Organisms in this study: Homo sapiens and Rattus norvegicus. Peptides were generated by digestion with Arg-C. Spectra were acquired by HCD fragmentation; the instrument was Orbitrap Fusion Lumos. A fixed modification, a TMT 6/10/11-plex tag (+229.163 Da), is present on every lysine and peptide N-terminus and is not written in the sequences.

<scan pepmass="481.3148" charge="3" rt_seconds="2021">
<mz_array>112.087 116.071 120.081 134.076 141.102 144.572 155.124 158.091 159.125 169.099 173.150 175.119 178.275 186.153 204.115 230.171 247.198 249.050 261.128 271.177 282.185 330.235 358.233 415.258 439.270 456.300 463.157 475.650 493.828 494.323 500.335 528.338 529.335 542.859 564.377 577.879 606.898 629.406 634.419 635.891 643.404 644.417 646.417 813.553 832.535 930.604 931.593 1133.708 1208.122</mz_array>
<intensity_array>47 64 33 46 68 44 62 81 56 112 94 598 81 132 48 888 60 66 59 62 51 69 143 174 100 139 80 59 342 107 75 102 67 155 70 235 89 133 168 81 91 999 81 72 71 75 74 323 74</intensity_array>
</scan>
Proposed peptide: QKLASAPLR (fairly confident, 95%)
Molecular formula: C59[13C]8H118N16[15N]2O16; Bond coverage: 5 of 8; Protein: Separin (ESPL1, Q14674); Location: 1321-1329; Protein's organism: Homo sapiens; Neutral mass: 1440.923 Da
Peak identities: R-NH3 immonium = 112.087 | y1-NH3 = 158.091 | y1 = 175.119 | whole tag = 230.171 | y2-NH3 = 271.177 | internal APL = 282.185 | a1 = 330.235 | b1 = 358.233 | y4-NH3 = 439.270 | y4 = 456.300 | parent-NH3 3+ = 475.650 | b5 2+ = 493.828 | b6 2+ = 529.335 | y8 2+ = 542.859 | b7 2+ = 577.879 | b8 2+ = 634.419